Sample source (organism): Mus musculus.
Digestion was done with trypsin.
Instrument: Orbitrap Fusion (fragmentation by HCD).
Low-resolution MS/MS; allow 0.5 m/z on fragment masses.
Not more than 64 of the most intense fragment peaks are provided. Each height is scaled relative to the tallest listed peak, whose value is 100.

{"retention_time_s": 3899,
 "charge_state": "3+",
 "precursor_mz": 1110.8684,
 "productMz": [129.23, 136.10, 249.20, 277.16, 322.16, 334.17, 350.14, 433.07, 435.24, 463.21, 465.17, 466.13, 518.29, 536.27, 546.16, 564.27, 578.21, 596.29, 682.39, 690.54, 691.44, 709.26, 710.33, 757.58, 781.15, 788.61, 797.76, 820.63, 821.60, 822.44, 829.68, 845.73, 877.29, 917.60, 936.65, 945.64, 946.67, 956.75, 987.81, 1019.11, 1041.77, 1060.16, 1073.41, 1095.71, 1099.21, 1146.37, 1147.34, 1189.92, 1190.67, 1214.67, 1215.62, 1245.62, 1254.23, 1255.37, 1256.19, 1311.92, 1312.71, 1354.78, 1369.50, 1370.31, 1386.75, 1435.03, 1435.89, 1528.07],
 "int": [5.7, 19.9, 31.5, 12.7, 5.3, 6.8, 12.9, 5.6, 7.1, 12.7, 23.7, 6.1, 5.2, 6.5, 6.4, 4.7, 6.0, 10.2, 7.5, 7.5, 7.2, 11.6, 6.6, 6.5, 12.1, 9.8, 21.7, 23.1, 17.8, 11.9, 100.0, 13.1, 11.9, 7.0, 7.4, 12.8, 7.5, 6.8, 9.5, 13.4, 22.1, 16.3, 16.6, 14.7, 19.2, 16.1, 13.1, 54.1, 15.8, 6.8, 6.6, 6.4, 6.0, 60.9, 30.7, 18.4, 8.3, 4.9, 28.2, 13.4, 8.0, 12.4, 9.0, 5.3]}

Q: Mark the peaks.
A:
| m/z | ion |
|---|---|
| 564.27 | y10 2+ |
| 1214.67 | y11 |
| 1386.75 | y13 |
| 877.29 | y17 2+ |
| 945.64 | y18 2+ |
| 1060.16 | y20 2+ |
| 1095.71 | y21 2+ |
| 1146.37 | y22 2+ |
| 1189.92 | y23 2+ |
| 1255.37 | y24 2+ |
| 1311.92 | y25 2+ |
| 1369.50 | y26 2+ |
| 1435.03 | y27 2+ |
| 1528.07 | y29 2+ |
| 1019.11 | y29 3+ |
| 1073.41 | y30 3+ |
| 277.16 | b2 |
| 334.17 | b3 |
| 463.21 | b4 |
| 709.26 | b6 |
| 129.23 | y1-H2O |
| 936.65 | y18-H2O 2+ |
| 829.68 | b15-H2O 2+ |
| 249.20 | a2 |
| 435.24 | a4 |
| 136.10 | imm. Y |
| 710.33 | b6 M+1 |
| 1215.62 | y11 M+1 |

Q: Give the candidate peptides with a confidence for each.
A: IYGEMDIMSTATQHPAVVGDSVSETQHVLSK, very high

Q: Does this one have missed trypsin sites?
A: None present.

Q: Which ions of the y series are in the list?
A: y10, y11, y13, y17, y18, y20, y21, y22, y23, y24, y25, y26, y27, y29 and y30.

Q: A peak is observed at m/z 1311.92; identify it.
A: Ion: y25 2+. m/z: 1311.92. Corresponds to the last 25 residues (IMSTATQHPAVVGDSVSETQHVLSK), charge 2+.

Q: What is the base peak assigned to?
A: m/z 829.68 represents b15-H2O 2+, namely the first 15 residues (IYGEMDIMSTATQHP), charge 2+ after loss of water.